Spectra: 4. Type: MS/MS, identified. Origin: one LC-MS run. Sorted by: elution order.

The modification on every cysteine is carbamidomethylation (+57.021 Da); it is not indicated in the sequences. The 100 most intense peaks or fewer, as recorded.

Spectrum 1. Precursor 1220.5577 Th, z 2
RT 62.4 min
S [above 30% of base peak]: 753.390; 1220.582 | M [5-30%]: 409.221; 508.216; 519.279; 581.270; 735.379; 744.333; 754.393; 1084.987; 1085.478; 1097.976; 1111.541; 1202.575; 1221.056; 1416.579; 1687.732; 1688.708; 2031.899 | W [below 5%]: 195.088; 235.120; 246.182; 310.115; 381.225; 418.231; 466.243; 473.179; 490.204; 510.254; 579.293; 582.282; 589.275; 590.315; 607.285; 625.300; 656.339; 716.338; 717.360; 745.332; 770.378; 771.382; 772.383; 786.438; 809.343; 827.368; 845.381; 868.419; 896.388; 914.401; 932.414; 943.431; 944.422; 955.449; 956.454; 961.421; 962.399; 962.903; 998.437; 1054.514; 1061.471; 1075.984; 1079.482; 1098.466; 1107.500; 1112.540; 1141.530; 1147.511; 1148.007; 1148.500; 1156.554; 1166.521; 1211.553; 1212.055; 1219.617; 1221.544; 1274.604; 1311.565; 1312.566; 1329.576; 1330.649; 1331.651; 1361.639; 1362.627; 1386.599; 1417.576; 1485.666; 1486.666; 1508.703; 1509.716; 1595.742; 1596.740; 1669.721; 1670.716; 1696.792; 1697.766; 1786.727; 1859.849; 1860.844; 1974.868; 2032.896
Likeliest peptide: SAIHGDYTSFSYGVSDPHTGDVK
Reliability: very high, 99%
Alternative assignments: none found
Explained peaks: HG internal 195.088; PH internal 235.120; y2 246.182; HGD internal 310.115; a4 381.225; b4 409.221; y4 418.231; b5 466.243; HGDY internal 473.179; PHTGD internal 508.216; y5 519.279; b6 581.270; PHTGDV internal 607.285; y6 656.339; a7 716.338; y7-18 735.379; b7 744.333; b7 iso1 745.332; y7 753.390; y7 iso1 754.393; b8-18 827.368; b8 845.381; y8 868.419; b9-18 914.401; b9 932.414; y9 955.449; y9 iso1 956.454; b18^2 961.421; y10 1054.514; b10-18 1061.471; y20-18^2 1075.984; b10 1079.482; y20^2 1084.987; b21^2 1097.976; y11 1111.541; y11 iso1 1112.540; y21^2 1141.530; b22^2 1147.511; b22^2 iso1 1148.007; b22^2 iso2 1148.500; b11 1166.521; prec-18^2 1211.553; prec-18^2 iso1 1212.055; y12 1274.604; b12-18 1311.565; b12-18 iso1 1312.566; b12 1329.576; y13 1361.639; b13 1386.599; b14 1485.666; b14 iso1 1486.666; y14 1508.703; y14 iso1 1509.716; y15 1595.742; y15 iso1 1596.740; b16-18 1669.721; b16-18 iso1 1670.716; b16 1687.732; y16 1696.792; y17 1859.849; y17 iso1 1860.844; y18 1974.868; y19 2031.899; y19 iso1 2032.896

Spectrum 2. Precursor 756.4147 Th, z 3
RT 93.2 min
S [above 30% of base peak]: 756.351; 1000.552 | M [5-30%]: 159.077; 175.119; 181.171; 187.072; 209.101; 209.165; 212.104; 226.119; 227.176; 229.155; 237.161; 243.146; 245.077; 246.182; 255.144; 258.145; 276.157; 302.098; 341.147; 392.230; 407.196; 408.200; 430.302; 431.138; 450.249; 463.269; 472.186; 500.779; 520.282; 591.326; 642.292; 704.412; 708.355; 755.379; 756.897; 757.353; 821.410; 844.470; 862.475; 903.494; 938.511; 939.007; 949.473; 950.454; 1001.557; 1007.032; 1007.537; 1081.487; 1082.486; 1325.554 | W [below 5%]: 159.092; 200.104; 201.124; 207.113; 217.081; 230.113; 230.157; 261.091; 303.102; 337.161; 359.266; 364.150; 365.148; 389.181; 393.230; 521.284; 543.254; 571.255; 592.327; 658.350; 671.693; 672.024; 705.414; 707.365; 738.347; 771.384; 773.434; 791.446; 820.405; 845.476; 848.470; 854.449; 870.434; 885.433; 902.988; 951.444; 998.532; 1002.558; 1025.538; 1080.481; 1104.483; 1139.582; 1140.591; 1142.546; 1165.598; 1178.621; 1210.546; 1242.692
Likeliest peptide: (+42.01)-VLHAQISAYNKPNEMVALVK
Reliability: high, 85%
Alternative assignments: none found
Explained peaks: a2 227.176; y2-17 229.155; b2-18 237.161; y2 246.182; HAQ internal 337.161; PNE internal 341.147; y3 359.266; b3 392.230; b3 iso1 393.230; y4 430.302; LHAQ internal 450.249; b4 463.269; PNEM internal 472.186; y9^2 500.779; PNEMV internal 571.255; b5 591.326; b5 iso1 592.327; PNEMVA internal 642.292; y18^3 671.693; y18^3 iso1 672.024; b6 704.412; b6 iso1 705.414; b7-18 773.434; b7 791.446; b8-18 844.470; b8-18 iso1 845.476; b8 862.475; y16^2 902.988; y8 903.494; y17^2 938.511; y17^2 iso1 939.007; y18-17^2 998.532; y9 1000.552; y9 iso1 1001.557; y9 iso2 1002.558; y18^2 1007.032; y18^2 iso1 1007.537; b9 1025.538; b10 1139.582; b10 iso1 1140.591; y11 1242.692

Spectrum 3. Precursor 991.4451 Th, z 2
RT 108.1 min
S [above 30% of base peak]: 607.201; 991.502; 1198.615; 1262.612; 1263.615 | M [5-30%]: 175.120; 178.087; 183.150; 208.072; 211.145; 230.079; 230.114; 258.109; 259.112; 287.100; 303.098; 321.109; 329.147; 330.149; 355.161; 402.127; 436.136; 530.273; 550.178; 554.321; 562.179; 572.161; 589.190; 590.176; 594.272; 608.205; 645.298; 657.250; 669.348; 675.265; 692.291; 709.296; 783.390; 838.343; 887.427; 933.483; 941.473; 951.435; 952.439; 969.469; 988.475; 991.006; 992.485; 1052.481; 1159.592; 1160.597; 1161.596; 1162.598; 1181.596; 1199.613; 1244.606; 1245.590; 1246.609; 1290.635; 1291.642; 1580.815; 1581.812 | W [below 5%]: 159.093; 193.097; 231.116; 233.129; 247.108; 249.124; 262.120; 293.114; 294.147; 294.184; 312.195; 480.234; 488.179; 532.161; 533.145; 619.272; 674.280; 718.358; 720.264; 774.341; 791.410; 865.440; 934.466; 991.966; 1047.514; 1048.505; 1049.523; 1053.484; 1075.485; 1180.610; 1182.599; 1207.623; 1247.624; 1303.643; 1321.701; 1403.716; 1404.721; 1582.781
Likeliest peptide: (+42.01)-YDDNGIPLTLEDNWM(+15.99)K
Reliability: high, 85%
Alternative assignments: none found
Explained peaks: imm. W 159.093; a1 178.087; IP-28 internal 183.150; IP internal 211.145; DN internal 230.079; DNG internal 287.100; a2 293.114; y2 294.147; PLT-18 internal 294.184; b2-18 303.098; PLT internal 312.195; b2 321.109; DDNG internal 402.127; b3 436.136; y3 480.234; y4-64 530.273; b4-18 532.161; b4-17 533.145; b4 550.178; PLTLE internal 554.321; b5-18 589.190; b5-17 590.176; y4 594.272; b5 607.201; b5 iso1 608.205; y5-64 645.298; PLTLED internal 669.348; y5 709.296; y6-64 774.341; y6 838.343; y7-64 887.427; y7 951.435; y7 iso1 952.439; y8-64 988.475; y8 1052.481; y8 iso1 1053.484; y10-64 1198.615; y10-64 iso1 1199.613; y10-18 1244.606; y10-17 1245.590; y10 1262.612; y10 iso1 1263.615

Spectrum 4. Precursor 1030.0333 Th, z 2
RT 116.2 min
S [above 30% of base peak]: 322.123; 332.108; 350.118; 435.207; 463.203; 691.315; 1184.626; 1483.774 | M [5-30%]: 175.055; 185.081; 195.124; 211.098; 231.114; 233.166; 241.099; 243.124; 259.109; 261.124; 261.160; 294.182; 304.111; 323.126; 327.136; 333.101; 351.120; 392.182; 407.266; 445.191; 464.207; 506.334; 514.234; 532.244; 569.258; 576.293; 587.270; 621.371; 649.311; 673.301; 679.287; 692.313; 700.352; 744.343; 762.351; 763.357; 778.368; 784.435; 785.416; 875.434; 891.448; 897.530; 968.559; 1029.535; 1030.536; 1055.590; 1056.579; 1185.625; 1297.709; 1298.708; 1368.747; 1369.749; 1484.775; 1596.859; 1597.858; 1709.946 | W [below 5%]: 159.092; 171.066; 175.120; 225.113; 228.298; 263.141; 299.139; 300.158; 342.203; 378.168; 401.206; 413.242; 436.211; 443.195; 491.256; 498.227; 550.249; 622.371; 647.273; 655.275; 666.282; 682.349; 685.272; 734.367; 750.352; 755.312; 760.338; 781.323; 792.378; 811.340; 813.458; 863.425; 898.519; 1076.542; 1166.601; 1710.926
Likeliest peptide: (+42.01)-CFLLDAIESAIYDVIFK
Reliability: high, 85%
Alternative assignments: none found
Explained peaks: a1 175.055; FL-28 internal 233.166; FL internal 261.160; y2 294.182; LDA internal 300.158; a2 322.123; a2 iso1 323.126; b2-18 332.108; LLD internal 342.203; b2 350.118; b2 iso1 351.120; YDV internal 378.168; IYD internal 392.182; AIES internal 401.206; y3 407.266; LLDA internal 413.242; a3 435.207; a3 iso1 436.211; b3-18 445.191; b3 463.203; b3 iso1 464.207; IYDV internal 491.256; y4 506.334; b4 576.293; b5-18 673.301; b5 691.315; b5 iso1 692.313; b6-18 744.343; b6 762.351; b6 iso1 763.357; y6 784.435; b7 875.434; y8 968.559; y9 1055.590; y10 1184.626; y10 iso1 1185.625; y11 1297.709; y11 iso1 1298.708; y12 1368.747; y12 iso1 1369.749; y13 1483.774; y13 iso1 1484.775; y14 1596.859; y14 iso1 1597.858; y15 1709.946

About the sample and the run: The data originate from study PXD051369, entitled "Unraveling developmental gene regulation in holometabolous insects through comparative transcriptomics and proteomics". The sample comes from Bombyx mori. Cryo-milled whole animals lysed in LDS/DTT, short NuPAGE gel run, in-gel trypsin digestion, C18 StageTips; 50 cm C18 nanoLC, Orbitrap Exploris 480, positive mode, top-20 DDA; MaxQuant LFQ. The sample: material: whole animal; time: pupa, day 3 post-pupation; stage: pupa. Digestion protease: trypsin. Acquisition: HCD on Orbitrap Exploris 480.